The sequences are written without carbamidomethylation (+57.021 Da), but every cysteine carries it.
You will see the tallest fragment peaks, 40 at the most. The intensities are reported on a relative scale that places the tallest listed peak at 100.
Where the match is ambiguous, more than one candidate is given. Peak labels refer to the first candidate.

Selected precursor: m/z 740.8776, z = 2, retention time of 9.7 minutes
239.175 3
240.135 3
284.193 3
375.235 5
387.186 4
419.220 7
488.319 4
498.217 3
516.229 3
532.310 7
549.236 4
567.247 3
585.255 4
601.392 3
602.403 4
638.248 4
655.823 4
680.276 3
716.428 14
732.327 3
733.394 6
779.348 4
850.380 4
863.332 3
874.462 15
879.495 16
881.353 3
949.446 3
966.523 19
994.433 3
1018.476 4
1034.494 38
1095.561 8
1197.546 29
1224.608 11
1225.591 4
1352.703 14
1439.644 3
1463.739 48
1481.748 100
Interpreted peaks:
  419.220 y4
  532.310 y5 +L
  874.462 y8 +DQV
  1034.494 y9 +C
  1197.546 y10 +Y
  655.823 y11++ +L
  284.193 b3 +VAL
  850.380 b7
  949.446 b8 +V
Call: VALYCDQVLQGSK
ID confidence: 0.99
Not ruled out: none
Chemical formula: C64H105N17O21S | Calculated monoisotopic mass: 1479.7392 Da | Precursor error: +1.0 ppm | Matched intensity: 26% | Cleavages seen: 7 of 12 | Organism: Mus musculus | Observed mass: 1479.741 Da | Order taken from the database: V1-A2, D6-Q7, Q10-K13
Further peaks fit a co-eluting peptide: EKEESYDLILSR/2 at m/z 741.38, with y3 375.235, b3 387.186, y4 488.319, b4 516.229, y6 716.428, y7 879.495, b7 881.353, y8 966.523, b8 994.433, y9 1095.561, y10 1224.608, y11 1352.703

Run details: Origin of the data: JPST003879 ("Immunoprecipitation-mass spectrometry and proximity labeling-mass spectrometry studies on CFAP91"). Sample organism: Mus musculus. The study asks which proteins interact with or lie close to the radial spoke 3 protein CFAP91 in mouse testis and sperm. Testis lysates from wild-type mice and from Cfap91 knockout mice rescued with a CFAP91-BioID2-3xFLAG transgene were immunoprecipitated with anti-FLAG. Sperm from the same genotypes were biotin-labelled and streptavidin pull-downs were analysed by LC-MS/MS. Sample details: method: nanoLC-MS/MS, timsTOF Pro. Proteolytic enzyme: trypsin.